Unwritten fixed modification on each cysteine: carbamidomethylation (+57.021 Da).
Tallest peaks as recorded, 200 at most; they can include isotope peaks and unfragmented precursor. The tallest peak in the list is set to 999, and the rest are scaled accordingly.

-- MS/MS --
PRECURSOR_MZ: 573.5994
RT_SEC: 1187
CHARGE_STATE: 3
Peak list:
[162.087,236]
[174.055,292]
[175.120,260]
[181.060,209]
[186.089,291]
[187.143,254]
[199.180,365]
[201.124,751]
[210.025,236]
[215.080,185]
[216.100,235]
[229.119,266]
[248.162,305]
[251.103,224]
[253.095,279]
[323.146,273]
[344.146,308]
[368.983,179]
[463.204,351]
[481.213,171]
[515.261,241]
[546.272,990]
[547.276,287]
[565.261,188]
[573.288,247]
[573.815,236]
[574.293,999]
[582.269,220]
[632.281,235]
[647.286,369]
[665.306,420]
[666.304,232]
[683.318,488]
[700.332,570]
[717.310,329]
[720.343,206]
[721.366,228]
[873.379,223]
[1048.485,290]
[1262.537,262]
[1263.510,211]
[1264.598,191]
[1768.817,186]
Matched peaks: {"546.272": "y(5)", "201.124": "a(2)", "683.318": "y(6)", "344.146": "b(3)", "547.276": "y(5)+i", "229.119": "b(2)", "1262.537": "y(11)", "873.379": "b(8)"}
Top candidate: LN[Deamidated]DISQNSYHPMGNK 0.75

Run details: Sample details: organism: Plasmodium falciparum; strain: NF54; extract: streptavidin pull-down of biotinylated proteins; method: nanoLC-MS/MS Orbitrap Exploris 480 DDA positive mode. Proteolysis was carried out with trypsin. Acquired with HCD fragmentation.